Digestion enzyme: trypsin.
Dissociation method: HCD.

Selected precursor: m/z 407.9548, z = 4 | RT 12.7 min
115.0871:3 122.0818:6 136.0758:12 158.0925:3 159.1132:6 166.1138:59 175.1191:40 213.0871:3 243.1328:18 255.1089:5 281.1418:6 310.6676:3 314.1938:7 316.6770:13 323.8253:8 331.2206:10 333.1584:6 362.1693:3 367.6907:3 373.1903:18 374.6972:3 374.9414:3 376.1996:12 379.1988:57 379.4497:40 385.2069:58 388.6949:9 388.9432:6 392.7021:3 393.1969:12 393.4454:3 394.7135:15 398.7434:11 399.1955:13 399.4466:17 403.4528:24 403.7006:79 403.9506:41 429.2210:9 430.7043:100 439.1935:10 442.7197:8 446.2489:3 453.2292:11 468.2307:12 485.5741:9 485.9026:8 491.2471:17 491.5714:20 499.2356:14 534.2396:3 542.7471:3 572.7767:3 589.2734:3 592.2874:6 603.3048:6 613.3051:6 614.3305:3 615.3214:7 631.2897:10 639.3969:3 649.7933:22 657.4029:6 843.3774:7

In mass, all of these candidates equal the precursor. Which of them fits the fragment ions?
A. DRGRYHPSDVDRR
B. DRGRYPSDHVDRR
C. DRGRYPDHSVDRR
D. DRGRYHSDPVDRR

Which one? C, DRGRYPDHSVDRR. Totals of matched b and y ions: 15 for A, 15 for B, 19 for C and 15 for D.

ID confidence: high, 99%
Interpreted peaks: 175.1191 -> y(1)+, 331.2206 -> y(2)+, 166.1138 -> y(2)++, 446.2489 -> y(3)+, 316.6770 -> y(5)++, 385.2069 -> y(6)++, 442.7197 -> y(7)++, 491.2471 -> y(8)++, 572.7767 -> y(9)++, 453.2292 -> y(11)+++, 379.1988 -> y(12)++++, 243.1328 -> b(4)++, 373.1903 -> b(6)++, 430.7043 -> b(7)++, 499.2356 -> b(8)++, 333.1584 -> b(8)+++, 542.7471 -> b(9)++, 362.1693 -> b(9)+++, 592.2874 -> b(10)++, 649.7933 -> b(11)++, 158.0925 -> y(1)-NH3+, 314.1938 -> y(2)-NH3+, 429.2210 -> y(3)-NH3+, 615.3214 -> y(5)-NH3+, 376.1996 -> y(6)-H2O++, 255.1089 -> b(2)-NH3+, 468.2307 -> b(4)-NH3+, 631.2897 -> b(5)-NH3+, 843.3774 -> b(7)-NH3+, 534.2396 -> b(9)-NH3++, 403.4528 -> precursor-H2O++++, 403.7006 -> precursor-NH3++++, 213.0871 -> int PD, 439.1935 -> int DHSV, 136.0758 -> imm. Y, 379.4497 -> y(12)++++ 13C, 403.9506 -> precursor-NH3++++ 13C